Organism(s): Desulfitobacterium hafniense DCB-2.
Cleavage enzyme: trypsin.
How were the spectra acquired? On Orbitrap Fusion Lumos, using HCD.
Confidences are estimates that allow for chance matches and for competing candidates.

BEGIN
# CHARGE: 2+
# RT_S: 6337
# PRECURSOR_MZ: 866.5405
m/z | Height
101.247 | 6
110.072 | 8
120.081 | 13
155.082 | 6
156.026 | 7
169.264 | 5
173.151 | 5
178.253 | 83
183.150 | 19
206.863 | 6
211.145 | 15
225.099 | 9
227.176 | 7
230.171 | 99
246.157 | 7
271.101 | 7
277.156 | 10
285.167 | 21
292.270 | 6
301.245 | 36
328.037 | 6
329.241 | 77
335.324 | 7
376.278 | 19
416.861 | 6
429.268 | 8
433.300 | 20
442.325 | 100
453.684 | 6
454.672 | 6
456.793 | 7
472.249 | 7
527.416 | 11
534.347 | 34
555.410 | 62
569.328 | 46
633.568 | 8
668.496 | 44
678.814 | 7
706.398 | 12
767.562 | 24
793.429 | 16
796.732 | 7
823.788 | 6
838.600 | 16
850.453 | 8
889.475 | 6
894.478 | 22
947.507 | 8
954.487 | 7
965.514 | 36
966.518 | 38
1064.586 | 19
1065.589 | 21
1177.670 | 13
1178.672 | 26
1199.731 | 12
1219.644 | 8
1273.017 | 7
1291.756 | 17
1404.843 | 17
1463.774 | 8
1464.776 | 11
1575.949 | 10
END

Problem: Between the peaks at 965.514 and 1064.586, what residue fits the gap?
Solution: The gap comes to 99.072. The residue that fits is valine (V), residue mass 99.068.

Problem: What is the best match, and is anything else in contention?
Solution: {"[+229.1629]-VLILVATSGDTGK[+229.1629]": "99%"}

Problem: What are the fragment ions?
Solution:
227.176: int LI
230.171: tag ion
301.245: a1
329.241: b1
376.278: y1
433.300: y2
442.325: b2
527.416: a3
534.347: y3
555.410: b3
668.496: b4
706.398: y5
767.562: b5
793.429: y6
838.600: b6
894.478: y7
947.507: y8-H2O
965.514: y8
966.518: y8 isotope
1064.586: y9
1065.589: y9 isotope
1177.670: y10